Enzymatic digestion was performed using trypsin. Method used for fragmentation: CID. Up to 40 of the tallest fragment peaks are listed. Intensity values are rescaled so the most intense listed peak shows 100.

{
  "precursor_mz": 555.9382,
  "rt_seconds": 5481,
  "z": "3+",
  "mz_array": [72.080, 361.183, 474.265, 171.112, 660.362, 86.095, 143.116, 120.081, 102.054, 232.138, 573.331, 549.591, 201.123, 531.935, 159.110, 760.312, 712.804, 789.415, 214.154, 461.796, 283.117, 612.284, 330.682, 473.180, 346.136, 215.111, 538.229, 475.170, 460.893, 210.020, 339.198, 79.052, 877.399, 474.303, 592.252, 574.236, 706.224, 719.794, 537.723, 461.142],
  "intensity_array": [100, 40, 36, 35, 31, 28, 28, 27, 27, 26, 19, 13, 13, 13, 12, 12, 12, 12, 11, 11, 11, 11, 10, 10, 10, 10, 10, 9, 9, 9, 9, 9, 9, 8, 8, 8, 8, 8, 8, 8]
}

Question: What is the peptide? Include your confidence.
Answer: {"AVDEESFVESVLEGR": "very high"}

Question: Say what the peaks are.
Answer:
| m/z | ion |
|---|---|
| 72.08 | imm V |
| 86.10 | imm L/I |
| 102.05 | imm E |
| 120.08 | imm F |
| 143.12 | a2 |
| 171.11 | b2 |
| 215.11 | y2-NH3 |
| 232.14 | y2 |
| 330.68 | y6++ |
| 361.18 | y3 |
| 460.89 | y12+++ |
| 474.27 | y4 |
| 573.33 | y5 |
| 660.36 | y6 |
| 760.31 | b7-H2O |
| 789.42 | y7 |
| 877.40 | b8 |